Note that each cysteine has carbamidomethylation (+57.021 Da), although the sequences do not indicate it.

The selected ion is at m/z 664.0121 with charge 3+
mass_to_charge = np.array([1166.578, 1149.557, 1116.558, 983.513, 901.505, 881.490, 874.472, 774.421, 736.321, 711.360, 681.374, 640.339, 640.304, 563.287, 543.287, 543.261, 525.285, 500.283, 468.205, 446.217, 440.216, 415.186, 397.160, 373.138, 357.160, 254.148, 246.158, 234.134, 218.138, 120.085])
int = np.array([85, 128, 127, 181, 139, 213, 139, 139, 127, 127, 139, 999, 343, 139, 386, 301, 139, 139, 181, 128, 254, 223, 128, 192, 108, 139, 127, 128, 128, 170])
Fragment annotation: y6 = 640.339 | y5 = 543.287 | y9 = 881.490 | b3 = 373.138 | b4-H2O = 468.205 | imm F = 120.085 | y4 = 446.217 | b10-NH3 = 1149.557 | y7 = 711.360 | b10 = 1166.578
What it could be:
1) EENIIYSFLGLAPPPDSK - 0.90
Modifications: none
Formula: C92H140N20O29
Calculated monoisotopic mass: 1989.0095 Da
Precursor error: +2.5 ppm
Backbone bonds with an ion: 7 of 17
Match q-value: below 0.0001
Protein: SH3 domain-binding glutamic acid-rich protein (SH3BGR, P55822)
Species: Homo sapiens
Precursor neutral mass: 1989.014 Da

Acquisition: The sample analysed here came from Homo sapiens. Experimental condition: material: induced pluripotent stem cells; strain: 32R1-P32. Protease: trypsin. The instrument used was TripleTOF 5600.